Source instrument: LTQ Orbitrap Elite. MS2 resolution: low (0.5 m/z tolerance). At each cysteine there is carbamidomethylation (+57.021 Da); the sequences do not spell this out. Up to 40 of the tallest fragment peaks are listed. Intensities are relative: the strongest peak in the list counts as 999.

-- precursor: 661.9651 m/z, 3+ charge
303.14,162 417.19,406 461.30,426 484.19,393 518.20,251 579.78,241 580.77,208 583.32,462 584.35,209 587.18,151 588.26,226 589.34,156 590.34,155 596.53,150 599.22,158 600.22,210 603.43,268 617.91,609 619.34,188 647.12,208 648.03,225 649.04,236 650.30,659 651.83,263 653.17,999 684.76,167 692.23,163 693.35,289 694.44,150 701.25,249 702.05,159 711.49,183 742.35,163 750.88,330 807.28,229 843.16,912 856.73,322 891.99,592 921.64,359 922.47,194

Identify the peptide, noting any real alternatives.
NSAS(+79.97)EEDHLPLQVLQSH, probable, 95%

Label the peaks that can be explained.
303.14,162[n/a] 417.19,406[n/a] 461.30,426[y8²⁺] 484.19,393[y4] 518.20,251[y9²⁺] 579.78,241[n/a] 580.77,208[n/a] 583.32,462[y5] 584.35,209[y5+i] 587.18,151[n/a] 588.26,226[b11-H3PO4²⁺] 589.34,156[n/a] 590.34,155[n/a] 596.53,150[n/a] 599.22,158[n/a] 600.22,210[b6-H3PO4] 603.43,268[n/a] 617.91,609[n/a] 619.34,188[n/a] 647.12,208[n/a] 648.03,225[n/a] 649.04,236[n/a] 650.30,659[n/a] 651.83,263[n/a] 653.17,999[n/a] 684.76,167[n/a] 692.23,163[n/a] 693.35,289[y6-H2O] 694.44,150[y6-H2O+i] 701.25,249[b12²⁺] 702.05,159[n/a] 711.49,183[y6] 742.35,163[n/a] 750.88,330[b13²⁺] 807.28,229[n/a] 843.16,912[y15-H3PO4²⁺] 856.73,322[y14²⁺] 891.99,592[y15²⁺] 921.64,359[y8] 922.47,194[y8+i]

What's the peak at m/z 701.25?
Ion: b12²⁺. m/z: 701.25. Corresponds to the first 12 residues (NSASEEDHLPLQ), charge 2+.

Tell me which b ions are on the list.
b12 and b13.